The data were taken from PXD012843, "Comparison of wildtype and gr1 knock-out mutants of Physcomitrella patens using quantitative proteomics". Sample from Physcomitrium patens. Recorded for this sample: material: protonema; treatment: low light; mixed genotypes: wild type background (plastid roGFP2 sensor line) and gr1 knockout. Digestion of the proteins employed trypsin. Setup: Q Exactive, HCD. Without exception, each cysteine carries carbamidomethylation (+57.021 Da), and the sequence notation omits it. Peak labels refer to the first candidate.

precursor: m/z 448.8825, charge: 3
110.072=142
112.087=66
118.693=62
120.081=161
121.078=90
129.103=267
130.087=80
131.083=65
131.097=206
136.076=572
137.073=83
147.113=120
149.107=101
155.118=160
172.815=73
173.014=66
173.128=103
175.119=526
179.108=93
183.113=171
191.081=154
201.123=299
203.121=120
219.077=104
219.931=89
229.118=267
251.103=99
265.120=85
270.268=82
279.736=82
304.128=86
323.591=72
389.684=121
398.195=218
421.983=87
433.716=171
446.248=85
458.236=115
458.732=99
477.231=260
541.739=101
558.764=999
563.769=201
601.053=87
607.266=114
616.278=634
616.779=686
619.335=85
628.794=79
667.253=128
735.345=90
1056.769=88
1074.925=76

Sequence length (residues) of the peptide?
Length: 11 residues.

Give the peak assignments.
558.76 = y9^2; 616.78 = y10^2+i; 616.28 = y10^2; 136.08 = immonium Y; 175.12 = y1; 201.12 = a2; 229.12 = b2; 477.23 = y8^2; 398.20 = y6^2; 433.72 = y7^2; 110.07 = immonium H; 389.68 = y6-NH3^2; 607.27 = y10-H2O^2; 251.10 = YS internal; 446.25 = y3; 112.09 = immonium R-NH3

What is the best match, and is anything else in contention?
#1 IDYSAPHDRDR, secure, 99%

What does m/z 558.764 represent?
The annotation at m/z 558.764 is y9^2, which stands for the last 9 residues (YSAPHDRDR), charge 2+.

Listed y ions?
y1, y3, y6, y7, y8, y9 and y10.

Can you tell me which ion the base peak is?
m/z 558.764 = y9^2; the last 9 residues (YSAPHDRDR), charge 2+.